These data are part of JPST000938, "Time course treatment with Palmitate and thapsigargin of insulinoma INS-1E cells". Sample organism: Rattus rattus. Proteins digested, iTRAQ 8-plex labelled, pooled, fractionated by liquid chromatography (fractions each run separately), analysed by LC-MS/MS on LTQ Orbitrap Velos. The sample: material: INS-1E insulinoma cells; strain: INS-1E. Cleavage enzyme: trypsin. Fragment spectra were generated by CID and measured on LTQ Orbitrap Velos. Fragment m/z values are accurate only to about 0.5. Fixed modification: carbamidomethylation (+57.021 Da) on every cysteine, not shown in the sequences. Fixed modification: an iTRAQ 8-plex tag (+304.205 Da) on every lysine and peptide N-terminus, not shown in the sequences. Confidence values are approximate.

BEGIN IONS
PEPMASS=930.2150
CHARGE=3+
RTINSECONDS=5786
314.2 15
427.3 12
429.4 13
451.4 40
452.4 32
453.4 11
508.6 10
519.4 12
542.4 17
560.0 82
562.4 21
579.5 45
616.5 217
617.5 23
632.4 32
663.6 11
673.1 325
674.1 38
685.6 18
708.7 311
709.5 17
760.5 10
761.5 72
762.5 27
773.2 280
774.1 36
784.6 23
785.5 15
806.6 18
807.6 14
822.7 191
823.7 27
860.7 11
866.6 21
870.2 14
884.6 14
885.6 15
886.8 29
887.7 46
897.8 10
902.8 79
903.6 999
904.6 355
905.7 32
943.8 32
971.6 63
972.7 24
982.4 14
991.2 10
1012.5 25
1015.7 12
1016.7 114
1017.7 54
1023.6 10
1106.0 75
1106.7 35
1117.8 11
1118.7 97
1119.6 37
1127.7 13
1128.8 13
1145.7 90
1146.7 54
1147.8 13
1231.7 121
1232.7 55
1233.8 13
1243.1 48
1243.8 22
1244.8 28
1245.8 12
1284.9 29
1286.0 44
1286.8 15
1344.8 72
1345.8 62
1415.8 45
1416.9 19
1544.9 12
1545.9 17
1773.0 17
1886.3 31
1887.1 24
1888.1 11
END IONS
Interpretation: DVIEPLFLLAEVEIPNIQK
ID confidence: secure, 99%
Molecular formula: C116[13C]14H214N28[15N]2O36 | Calculated monoisotopic mass: 2787.6247 Da | Share of listed intensity explained: 78% | Bond coverage: 14 of 18 | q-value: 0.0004
Peaks accounted for: 451.4 y1, 579.5 y2, 903.6 y5, 1016.7 y6, 1145.7 y7, 1244.8 y8, 519.4 b2, 632.4 b3, 761.5 b4, 971.6 b6, 1118.7 b7, 560.0 b7^2, 1231.7 b8, 616.5 b8^2, 1344.8 b9, 673.1 b9^2, 1415.8 b10, 708.7 b10^2, 773.2 b11^2, 822.7 b12^2, 943.8 b14^2, 562.4 y2-NH3, 762.5 b4 isotope, 904.6 y5 isotope, 972.7 b6 isotope, 1017.7 y6 isotope, 1119.6 b7 isotope, 1146.7 y7 isotope, 1232.7 b8 isotope, 1245.8 y8 isotope, 1345.8 b9 isotope, 1416.9 b10 isotope